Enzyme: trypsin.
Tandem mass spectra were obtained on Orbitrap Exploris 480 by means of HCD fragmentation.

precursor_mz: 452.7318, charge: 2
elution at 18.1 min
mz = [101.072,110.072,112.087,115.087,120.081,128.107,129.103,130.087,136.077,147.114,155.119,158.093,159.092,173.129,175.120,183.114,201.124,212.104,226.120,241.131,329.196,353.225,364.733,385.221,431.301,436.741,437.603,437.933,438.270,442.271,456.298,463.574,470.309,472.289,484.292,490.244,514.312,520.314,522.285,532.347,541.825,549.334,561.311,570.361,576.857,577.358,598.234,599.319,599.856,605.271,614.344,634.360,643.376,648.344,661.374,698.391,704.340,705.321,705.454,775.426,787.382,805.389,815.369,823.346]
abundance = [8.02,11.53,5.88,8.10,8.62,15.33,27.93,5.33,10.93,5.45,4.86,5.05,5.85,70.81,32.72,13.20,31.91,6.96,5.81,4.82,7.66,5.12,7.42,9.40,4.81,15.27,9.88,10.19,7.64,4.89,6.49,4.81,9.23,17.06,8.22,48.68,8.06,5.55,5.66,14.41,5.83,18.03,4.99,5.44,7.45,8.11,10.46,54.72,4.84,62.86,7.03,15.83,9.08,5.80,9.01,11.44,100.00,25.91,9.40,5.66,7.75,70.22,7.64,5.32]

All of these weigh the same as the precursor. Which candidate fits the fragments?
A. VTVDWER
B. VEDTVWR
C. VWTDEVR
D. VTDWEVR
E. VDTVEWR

A.

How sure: confident
Identified fragments:
- 175.120: y1
- 490.244: y3
- 605.271: y4
- 704.340: y5
- 805.389: y6
- 201.124: b2
- 158.093: y1-NH3
- 787.382: y6-H2O
- 183.114: b2-H2O
- 173.129: a2
- 112.087: imm(R-NH3)
- 159.092: imm(W)
Likely co-fragmented peptide: RIDVDVQTGKVK (3+), giving y1 147.114, b3 385.221, y4 431.301, b4 484.292, y5 532.347, b5 599.319, b6 698.391